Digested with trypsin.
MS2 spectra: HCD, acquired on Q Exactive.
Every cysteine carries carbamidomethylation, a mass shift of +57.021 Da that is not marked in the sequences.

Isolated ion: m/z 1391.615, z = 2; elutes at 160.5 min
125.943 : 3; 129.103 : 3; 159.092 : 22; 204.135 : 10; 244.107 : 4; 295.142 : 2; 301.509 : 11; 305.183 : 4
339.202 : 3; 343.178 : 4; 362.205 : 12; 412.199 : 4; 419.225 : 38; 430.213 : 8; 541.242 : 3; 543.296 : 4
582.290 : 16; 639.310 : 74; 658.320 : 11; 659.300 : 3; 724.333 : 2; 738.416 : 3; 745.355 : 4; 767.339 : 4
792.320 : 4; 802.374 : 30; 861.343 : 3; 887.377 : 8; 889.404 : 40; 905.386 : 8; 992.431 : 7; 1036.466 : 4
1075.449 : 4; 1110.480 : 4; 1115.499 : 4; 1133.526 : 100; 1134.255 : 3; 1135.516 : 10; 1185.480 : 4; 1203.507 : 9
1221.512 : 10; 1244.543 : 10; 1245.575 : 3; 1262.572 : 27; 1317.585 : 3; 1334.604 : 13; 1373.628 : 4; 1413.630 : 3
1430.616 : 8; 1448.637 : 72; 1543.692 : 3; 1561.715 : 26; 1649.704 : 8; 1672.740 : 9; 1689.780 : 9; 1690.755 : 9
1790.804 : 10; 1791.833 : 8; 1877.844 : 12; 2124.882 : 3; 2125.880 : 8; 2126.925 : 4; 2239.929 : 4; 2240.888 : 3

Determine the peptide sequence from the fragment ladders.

Converting the precursor at m/z 1391.615 (2+) to neutral mass gives 2781.215 Da.

Series: y; read from: C-terminus; start: water plus a proton (19.018):
y2 204.135: +185.117 = a gap, perhaps G + K
y3 305.183: +101.048 = T
y4 362.205: +57.022 = G
y5 419.225: +57.020 = G
y6 582.290: +163.065 = Y
y7 639.310: +57.020 = G
y8 802.374: +163.064 = Y
y9 889.404: +87.030 = S
y10 1036.466: +147.062 = F
y11 1133.526: +97.060 = P
y12 1262.572: +129.046 = E
y 1448.637: +186.065 = a gap, perhaps W, or A + D, or E + G
y 1561.715: +113.078 = L/I
y 1689.780: +128.065 = Q
y 1877.844: +188.064 = a gap, perhaps G + M, or S + T
y 2239.929: +362.085 = an unread stretch
Beyond the last y ion, up to the whole peptide (MH+): 542.29 = an unread stretch

b series (read from the N-terminus; start 1.007, a proton):
b 343.178: +342.171 = a gap, perhaps R + W
b 430.213: +87.035 = S
b 543.296: +113.083 = L/I
b 658.320: +115.024 = D
b 745.355: +87.035 = S
b 905.386: +160.031 = C(+57.02)
b 992.431: +87.045 = S
b 1334.604: +342.173 = a gap, perhaps R + W
b 1649.704: +315.100 = an unread stretch

Across the two ladders, b 992.431 to the complement of y 1689.780: 101.02 = T

Putting the steps together: [342.171 Da]SLDSCSTQL[186.065 Da]EPFSYGYGGT[185.117 Da]. This is not a full sequence. Read L as L or I.

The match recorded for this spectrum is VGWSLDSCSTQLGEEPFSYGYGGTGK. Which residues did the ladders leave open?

342.171: VGW, 342.169 by calculation
186.065: GE, 186.064 by calculation
185.117: GK, 185.116 by calculation
Total: 2781.223 Da calculated, 2781.215 Da from the precursor.

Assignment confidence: 99%
Fragment annotation:
- 129.103: a2
- 159.092: immonium W
- 204.135: y2
- 244.107: int GW
- 305.183: y3
- 343.178: b3
- 362.205: y4
- 412.199: b4-H2O
- 419.225: y5
- 430.213: b4
- 543.296: b5
- 582.290: y6
- 639.310: y7
- 658.320: b6
- 745.355: b7
- 802.374: y8
- 887.377: b8-H2O
- 889.404: y9
- 905.386: b8
- 992.431: b9
- 1036.466: y10
- 1075.449: b10-H2O
- 1115.499: y11-H2O
- 1133.526: y11
- 1203.507: b11-H2O
- 1221.512: b11
- 1244.543: y12-H2O
- 1262.572: y12
- 1317.585: b12-NH3
- 1334.604: b12
- 1373.628: b13-H2O
- 1430.616: y14-H2O
- 1448.637: y14
- 1543.692: y15-H2O
- 1561.715: y15
- 1649.704: b15
- 1672.740: y16-NH3
- 1689.780: y16
- 1790.804: y17
- 1877.844: y18
- 2126.925: b19-NH3
- 2239.929: y21